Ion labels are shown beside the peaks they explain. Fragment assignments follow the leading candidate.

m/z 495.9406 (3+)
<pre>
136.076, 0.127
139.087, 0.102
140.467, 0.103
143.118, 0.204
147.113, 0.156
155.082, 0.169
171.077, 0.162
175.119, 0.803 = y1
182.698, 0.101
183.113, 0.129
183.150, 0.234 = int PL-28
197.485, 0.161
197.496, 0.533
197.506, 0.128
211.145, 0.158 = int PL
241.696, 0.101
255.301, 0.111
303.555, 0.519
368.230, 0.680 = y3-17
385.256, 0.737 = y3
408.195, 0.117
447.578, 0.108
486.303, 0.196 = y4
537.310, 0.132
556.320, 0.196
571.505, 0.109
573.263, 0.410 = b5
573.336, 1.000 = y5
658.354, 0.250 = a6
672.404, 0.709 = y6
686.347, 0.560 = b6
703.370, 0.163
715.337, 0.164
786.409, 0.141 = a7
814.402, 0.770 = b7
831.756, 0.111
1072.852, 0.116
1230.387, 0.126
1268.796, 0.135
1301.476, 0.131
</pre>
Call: VN[Deamidated]RDSLQVSTPLR (probable, 90%)
Formula: C62H108N20O22
Calculated mass: 1484.7947 Da
Share of listed intensity explained: 60%
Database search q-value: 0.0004
From protein: Vitamin K-dependent protein S (PROS1, A0A3Q2HAN3)
Protein positions: 815-827
Species: Equus caballus
Observed mass: 1484.800 Da

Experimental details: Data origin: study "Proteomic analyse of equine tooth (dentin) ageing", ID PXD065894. Taxonomy: Equus caballus. The digestion used trypsin. Recorded on Q Exactive HF.